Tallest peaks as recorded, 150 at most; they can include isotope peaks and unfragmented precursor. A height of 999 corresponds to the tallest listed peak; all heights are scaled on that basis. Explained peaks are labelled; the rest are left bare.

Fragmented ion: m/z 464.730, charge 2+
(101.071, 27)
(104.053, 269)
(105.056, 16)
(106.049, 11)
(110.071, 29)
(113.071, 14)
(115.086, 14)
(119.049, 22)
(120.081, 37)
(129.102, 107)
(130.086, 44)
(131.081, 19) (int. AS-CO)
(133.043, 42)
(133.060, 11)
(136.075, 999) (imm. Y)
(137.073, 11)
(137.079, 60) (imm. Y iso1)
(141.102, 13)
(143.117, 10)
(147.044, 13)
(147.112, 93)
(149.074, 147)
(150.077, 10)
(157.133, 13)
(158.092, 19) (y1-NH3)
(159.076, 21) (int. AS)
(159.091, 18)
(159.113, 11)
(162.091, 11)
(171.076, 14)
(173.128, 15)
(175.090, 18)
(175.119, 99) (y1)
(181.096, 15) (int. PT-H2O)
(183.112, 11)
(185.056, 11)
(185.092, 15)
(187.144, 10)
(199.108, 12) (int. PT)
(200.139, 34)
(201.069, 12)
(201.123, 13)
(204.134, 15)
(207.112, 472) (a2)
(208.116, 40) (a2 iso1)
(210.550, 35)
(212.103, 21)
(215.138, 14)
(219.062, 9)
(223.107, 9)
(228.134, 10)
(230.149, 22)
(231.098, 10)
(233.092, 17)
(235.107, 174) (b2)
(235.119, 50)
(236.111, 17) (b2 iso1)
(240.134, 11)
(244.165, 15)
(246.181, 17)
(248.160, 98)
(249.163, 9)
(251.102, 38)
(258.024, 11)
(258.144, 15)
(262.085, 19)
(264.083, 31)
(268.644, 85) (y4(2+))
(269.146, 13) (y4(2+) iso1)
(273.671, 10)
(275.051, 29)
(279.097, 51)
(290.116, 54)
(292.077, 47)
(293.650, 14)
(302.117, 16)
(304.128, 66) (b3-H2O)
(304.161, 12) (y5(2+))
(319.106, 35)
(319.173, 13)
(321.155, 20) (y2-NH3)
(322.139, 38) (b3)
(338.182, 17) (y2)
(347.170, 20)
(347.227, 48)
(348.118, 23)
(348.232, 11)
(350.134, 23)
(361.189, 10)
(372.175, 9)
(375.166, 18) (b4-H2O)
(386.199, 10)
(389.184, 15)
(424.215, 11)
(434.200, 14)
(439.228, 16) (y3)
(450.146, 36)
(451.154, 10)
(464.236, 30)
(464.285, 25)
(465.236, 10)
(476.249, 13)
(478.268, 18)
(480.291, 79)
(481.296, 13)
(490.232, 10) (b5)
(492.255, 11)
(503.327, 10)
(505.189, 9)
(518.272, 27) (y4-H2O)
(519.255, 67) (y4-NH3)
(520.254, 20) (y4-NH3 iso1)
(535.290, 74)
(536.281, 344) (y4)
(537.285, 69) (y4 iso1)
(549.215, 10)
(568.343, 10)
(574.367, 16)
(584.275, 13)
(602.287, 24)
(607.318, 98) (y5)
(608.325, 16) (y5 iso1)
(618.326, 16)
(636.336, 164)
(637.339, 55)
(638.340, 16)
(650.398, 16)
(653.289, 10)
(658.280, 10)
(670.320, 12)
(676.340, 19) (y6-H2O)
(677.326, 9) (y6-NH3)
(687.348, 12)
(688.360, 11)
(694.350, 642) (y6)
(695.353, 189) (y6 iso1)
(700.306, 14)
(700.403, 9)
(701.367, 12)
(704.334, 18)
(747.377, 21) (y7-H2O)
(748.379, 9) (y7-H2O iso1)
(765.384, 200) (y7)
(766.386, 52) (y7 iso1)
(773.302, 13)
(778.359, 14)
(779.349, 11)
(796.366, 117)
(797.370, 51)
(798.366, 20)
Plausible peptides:
#1 YASAPTYR	very strong
Matched intensity: 56%
Backbone bonds with an ion: 7 of 7
Protein: Uncharacterized protein LOC116300980 (LOC116300980, A0A6P8IGC8)
Observed mass: 927.445 Da
Stretches of unproven order: none
Likely interfering peptide: MC[Carbamidomethyl]TGMVTK [z=2] - 147.112 is y1, 248.160 is y2, 292.077 is b2, 347.227 is y3, 450.146 is b4, 478.268 is y4, 535.290 is y5, 636.336 is y6, 796.366 is y7

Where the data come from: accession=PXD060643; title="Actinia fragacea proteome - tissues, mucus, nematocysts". Organism(s): Actinia fragacea. Recorded for this sample: material: nematocysts; extract: SDT buffer protein extract, trypsin digest. The proteins had been digested by trypsin. The data come from Q Exactive HF.